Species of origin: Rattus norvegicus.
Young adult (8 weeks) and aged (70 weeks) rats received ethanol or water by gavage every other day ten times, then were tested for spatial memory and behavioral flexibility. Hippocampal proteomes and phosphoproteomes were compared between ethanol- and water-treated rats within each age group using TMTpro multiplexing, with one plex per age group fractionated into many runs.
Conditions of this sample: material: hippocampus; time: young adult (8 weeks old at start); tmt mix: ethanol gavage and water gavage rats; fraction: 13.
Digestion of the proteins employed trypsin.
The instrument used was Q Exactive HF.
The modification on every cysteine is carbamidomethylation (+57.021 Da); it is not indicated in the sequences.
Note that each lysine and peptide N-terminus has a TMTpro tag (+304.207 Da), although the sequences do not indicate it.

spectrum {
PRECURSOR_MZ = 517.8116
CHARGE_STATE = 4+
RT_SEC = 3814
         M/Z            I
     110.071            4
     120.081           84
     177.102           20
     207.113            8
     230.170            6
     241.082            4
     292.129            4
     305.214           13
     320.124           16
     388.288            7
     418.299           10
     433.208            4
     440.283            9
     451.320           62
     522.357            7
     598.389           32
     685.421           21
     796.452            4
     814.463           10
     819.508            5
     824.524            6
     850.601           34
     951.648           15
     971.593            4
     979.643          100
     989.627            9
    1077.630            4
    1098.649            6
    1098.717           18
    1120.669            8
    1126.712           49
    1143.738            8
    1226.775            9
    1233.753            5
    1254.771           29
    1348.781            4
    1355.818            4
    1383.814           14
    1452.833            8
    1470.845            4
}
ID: LKEFQESFK (very strong)
Molecular formula: C78[13C]21H157N15[15N]6O25 | Calculated monoisotopic mass: 2067.2186 Da | Explained intensity: 78% | Bonds covered: 8 of 8 | From protein: Microtubule-actin cross-linking factor 1 (Macf1, D3ZHV2) | Precursor neutral mass: 2067.217 Da
Peaks accounted for:
120.081 imm F
305.214 cleaved tag
418.299 b1
451.320 y1
598.389 y2
685.421 y3
796.452 y4-H2O
814.463 y4
850.601 b2
951.648 a3
979.643 b3
1098.717 a4
1126.712 b4
1226.775 a5
1254.771 b5
1355.818 a6
1383.814 b6
1452.833 b7-H2O
1470.845 b7